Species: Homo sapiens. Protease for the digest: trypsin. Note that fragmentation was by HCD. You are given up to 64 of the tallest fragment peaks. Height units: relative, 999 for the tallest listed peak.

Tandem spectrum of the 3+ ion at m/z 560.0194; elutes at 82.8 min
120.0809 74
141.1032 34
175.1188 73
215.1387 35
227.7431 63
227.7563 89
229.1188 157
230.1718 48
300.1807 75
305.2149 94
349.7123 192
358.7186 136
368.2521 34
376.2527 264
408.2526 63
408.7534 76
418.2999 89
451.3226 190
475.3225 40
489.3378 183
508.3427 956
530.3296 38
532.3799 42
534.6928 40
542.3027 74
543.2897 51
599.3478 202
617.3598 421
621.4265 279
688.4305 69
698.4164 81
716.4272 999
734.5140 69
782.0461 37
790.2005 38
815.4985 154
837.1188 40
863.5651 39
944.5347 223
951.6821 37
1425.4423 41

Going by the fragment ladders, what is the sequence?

A neutral mass of 1677.036 Da follows from the precursor at m/z 560.0194 with charge 3+.

y series, read from the C-terminus, beginning at water plus a proton (19.018):
y1 451.3226: +432.3048 = K(+304.21)
y2 508.3427: +57.0201 = G
y3 621.4265: +113.0838 = L/I
y4 734.5140: +113.0875 = L/I
y5 863.5651: +129.0511 = E
Last y -> MH+ (whole peptide): 814.48 = an unread stretch

b-ion ladder, read starting at the N-terminus, from a single proton (1.007):
b1 376.2527: +375.2454 = A with the terminal +304.21
b3 530.3296: +154.0769 = a gap that may be G + P (this step gives no order)
b4 617.3598: +87.0302 = S
b5 716.4272: +99.0674 = V
b6 815.4985: +99.0713 = V
b7 944.5347: +129.0362 = E

Result: [TMTpro]-A(154.0769 Da)SVVELLGK[TMTpro], incomplete where a mass is shown. Mass does not tell L from I, so L stands for either.

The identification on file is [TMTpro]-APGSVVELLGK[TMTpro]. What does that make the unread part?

PG accounts for the 154.0769 gap (calc. 154.074).
Its calculated mass is 1677.032 Da, and the precursor gives 1677.036.

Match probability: 0.99
Peak identities:
229.1188 → internal VE
305.2149 → intact tag
376.2527 → b1
451.3226 → y1
508.3427 → y2
530.3296 → b3
599.3478 → b4-H2O
617.3598 → b4
621.4265 → y3
688.4305 → a5
698.4164 → b5-H2O
716.4272 → b5
734.5140 → y4
815.4985 → b6
863.5651 → y5
944.5347 → b7